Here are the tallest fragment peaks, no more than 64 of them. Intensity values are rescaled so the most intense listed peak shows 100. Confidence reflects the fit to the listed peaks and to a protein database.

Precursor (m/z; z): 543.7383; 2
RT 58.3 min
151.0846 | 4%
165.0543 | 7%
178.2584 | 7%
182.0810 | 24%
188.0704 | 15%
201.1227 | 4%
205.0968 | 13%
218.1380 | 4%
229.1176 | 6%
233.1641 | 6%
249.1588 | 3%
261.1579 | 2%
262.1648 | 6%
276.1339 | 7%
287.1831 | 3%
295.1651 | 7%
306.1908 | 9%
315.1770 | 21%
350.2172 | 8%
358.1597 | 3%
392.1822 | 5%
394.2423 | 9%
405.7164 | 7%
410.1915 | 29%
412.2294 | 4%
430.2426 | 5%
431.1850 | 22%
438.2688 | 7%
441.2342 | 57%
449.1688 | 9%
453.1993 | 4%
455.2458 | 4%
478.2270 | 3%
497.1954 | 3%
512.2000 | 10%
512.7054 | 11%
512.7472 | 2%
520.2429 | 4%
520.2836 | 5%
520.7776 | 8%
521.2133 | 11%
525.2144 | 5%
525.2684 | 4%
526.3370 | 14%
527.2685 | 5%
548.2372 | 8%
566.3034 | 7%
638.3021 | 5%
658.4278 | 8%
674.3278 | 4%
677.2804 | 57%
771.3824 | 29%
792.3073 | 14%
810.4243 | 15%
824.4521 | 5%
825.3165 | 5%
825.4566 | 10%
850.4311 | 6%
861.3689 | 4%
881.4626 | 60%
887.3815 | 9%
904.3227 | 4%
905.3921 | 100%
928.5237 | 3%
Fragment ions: y1 = 182.08 | y2 = 295.17 | int(EDL) = 358.16 | y3-H2O = 392.18 | y3 = 410.19 | b4 = 449.17 | a5 = 520.24 | b5 = 548.24 | y5 = 638.30 | b6 = 677.28 | b7 = 792.31 | b8-H2O = 887.38 | b8 = 905.39
Candidate sequences:
* VSDM[+15.9949]VEDLY 98%
PTMs: oxidation on M4 | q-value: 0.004 | From protein: TPR and ankyrin repeat-containing protein 1 (TRANK1, O15050) | Location: 2844-2852 | Observed mass: 1085.462 Da

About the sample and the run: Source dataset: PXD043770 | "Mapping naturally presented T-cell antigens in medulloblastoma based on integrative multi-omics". The origin of the sample is Homo sapiens. The peptides were not produced by a protease digestion step. These are CID spectra acquired on Orbitrap Fusion Lumos.